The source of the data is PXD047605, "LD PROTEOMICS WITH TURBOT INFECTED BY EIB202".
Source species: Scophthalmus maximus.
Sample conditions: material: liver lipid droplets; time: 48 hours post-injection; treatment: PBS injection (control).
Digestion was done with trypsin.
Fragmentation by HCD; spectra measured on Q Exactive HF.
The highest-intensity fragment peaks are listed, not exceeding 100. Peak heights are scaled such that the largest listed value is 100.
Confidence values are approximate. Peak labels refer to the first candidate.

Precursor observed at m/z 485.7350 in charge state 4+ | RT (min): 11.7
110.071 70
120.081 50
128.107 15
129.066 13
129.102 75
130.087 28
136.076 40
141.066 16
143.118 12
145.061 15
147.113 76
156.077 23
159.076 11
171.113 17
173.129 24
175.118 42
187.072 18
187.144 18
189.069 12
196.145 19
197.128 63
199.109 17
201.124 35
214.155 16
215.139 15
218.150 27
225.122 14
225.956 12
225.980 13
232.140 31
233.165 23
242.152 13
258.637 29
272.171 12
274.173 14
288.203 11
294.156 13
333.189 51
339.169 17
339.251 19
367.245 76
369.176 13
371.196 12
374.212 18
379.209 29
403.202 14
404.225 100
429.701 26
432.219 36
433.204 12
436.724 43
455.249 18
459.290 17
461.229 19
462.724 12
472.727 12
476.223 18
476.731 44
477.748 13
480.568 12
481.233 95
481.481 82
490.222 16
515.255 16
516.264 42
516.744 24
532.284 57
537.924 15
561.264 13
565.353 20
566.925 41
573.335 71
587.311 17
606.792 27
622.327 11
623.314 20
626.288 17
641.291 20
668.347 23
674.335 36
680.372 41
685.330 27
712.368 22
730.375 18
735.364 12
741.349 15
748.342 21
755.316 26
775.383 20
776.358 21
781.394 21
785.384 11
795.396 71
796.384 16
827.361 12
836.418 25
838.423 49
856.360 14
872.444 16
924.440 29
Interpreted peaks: 110.071 imm H; 120.081 imm F; 175.118 y1; 214.155 a2; 225.122 b2-NH3; 232.140 y2; 242.152 b2; 258.637 y4^2+; 294.156 y5^2+; 379.209 y3; 436.724 y8^2+; 481.233 parent-H2O^4+; 481.481 parent-NH3^4+; 490.222 b9-H2O^2+; 516.264 y4; 537.924 y15^3+; 566.925 y16^3+; 587.311 y5; 674.335 y6; 775.383 y7; 872.444 y8
Peptide matches: {"QLSC[+57.0215]GH[+57.0215]AVSAPTSAHFGR": "50%", "[+57.0215]-QLSC[+57.0215]GHAVSAPTSAHFGR": "15%", "something unlisted": "35%"}
The peaks do not settle the modification site.